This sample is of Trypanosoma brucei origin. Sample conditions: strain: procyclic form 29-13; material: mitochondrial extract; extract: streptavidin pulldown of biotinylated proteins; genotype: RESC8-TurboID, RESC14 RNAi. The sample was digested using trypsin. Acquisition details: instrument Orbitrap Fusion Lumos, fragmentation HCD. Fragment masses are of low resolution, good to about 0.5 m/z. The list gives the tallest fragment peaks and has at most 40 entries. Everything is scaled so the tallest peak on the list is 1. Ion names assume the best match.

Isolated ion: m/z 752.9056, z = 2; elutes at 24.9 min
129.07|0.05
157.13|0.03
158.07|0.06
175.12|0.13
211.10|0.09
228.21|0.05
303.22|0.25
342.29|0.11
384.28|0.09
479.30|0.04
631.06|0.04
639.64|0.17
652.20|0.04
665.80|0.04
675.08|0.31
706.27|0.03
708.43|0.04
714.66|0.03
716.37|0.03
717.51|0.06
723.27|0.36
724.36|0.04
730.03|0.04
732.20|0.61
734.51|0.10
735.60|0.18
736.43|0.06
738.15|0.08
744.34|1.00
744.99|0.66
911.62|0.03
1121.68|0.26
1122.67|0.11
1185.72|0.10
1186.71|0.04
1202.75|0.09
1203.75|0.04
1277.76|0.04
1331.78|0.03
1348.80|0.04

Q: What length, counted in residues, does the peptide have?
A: Length: 13 residues.

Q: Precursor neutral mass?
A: Take the m/z, subtract 1.00728, multiply what remains by 2, and you get 1503.797 Da.

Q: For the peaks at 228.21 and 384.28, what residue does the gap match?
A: Difference 156.07, in line with arginine (R) (residue mass 156.10).

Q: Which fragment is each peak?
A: 175.12 = y1 +R, 303.22 = y2 +Q, 911.62 = y8, 1121.68 = y10 +PI, 1277.76 = y11 +R, 639.64 = y11++, 717.51 = y12++ +R, 228.21 = b2 +AR, 384.28 = b3 +R, 1202.75 = b11, 157.13 = y1-H2O, 158.07 = y1-NH3, 708.43 = y12-H2O++, 211.10 = b2-NH3, 1185.72 = b11-NH3, 744.34 = precursor-H2O++, 1122.67 = y10 isotope, 1186.71 = b11-NH3 isotope, 1203.75 = b11 isotope

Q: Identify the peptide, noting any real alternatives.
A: ARRPIFSSSAEQR [very high]

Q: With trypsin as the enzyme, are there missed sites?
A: Missed sites: 1, after R2.

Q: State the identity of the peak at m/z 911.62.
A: The annotation at m/z 911.62 is y8, which stands for the last 8 residues (FSSSAEQR), charge 1+.

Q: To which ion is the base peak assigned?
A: Peak at m/z 744.34, assigned precursor-H2O++: the whole peptide after loss of water.

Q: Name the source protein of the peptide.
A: Uncharacterized protein (30M24.380, Q586P5), residues 880 to 892.